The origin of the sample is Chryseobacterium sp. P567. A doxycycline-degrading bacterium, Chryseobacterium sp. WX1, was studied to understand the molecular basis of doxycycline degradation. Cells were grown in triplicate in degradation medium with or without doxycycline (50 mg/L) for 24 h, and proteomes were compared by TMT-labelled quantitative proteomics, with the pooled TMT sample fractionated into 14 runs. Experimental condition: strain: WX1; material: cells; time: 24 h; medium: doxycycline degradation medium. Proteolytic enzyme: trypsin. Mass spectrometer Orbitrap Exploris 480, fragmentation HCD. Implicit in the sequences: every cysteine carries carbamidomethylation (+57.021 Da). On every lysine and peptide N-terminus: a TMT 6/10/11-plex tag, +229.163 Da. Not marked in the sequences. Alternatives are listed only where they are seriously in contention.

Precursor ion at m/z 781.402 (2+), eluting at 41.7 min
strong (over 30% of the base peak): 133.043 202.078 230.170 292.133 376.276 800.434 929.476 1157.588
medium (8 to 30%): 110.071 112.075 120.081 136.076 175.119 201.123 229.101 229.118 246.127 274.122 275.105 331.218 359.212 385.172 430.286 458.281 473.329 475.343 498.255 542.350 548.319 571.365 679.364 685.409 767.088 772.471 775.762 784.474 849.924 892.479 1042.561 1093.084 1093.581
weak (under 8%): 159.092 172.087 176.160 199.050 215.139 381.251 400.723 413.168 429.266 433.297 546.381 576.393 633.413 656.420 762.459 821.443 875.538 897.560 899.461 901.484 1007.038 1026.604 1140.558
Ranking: {"EVLNDEIDICL": 0.99}
Formula: C64[13C]4H113N14[15N]O24S
Monoisotopic mass: 1560.7908 Da
Explained intensity: 45%
Cleavages seen: 9 of 10
Measured neutral mass: 1560.789 Da
Specificity: one end was not made by the enzyme
Fragment matches: 133.04 Imm-C(cam), 230.17 tag ion, 274.12 y(2)-H2O, 292.13 y(2), 331.22 a(1), 359.21 b(1), 430.29 a(2), 458.28 b(2), 571.37 b(3), 685.41 b(4), 800.43 b(5), 901.48 a(6), 929.48 b(6), 1042.56 b(7), 1140.56 b(8)-NH3, 1157.59 b(8)